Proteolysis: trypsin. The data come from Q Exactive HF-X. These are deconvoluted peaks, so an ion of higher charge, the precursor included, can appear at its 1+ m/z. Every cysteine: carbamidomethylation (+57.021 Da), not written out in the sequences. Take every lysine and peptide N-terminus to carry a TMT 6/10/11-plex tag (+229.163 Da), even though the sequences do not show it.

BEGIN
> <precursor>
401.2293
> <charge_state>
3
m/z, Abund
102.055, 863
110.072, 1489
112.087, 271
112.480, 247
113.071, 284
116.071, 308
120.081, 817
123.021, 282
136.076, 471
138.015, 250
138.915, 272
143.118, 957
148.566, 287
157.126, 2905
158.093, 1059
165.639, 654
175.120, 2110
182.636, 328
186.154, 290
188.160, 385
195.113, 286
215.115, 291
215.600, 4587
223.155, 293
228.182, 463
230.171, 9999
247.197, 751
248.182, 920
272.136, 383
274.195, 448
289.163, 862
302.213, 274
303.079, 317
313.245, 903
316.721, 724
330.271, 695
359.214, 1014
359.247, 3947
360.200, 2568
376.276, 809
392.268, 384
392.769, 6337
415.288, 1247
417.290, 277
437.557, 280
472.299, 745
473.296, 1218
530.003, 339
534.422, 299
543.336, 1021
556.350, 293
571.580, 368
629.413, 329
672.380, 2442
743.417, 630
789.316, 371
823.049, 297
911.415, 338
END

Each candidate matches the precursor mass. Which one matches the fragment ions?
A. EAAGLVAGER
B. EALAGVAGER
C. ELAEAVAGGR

Candidate C. Matches among the b and y ions: 2 for A, 3 for B and 8 for C.

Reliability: confident, 99%
Labelled peaks:
imm(E)	102.055
imm(R-NH3)	112.087
y1-NH3	158.093
y1	175.120
y2-NH3	215.115
whole tag	230.171
y3-NH3	272.136
y3	289.163
b1	359.214
y4	360.200
b2	472.299
b3	543.336
b4	672.380
b5	743.417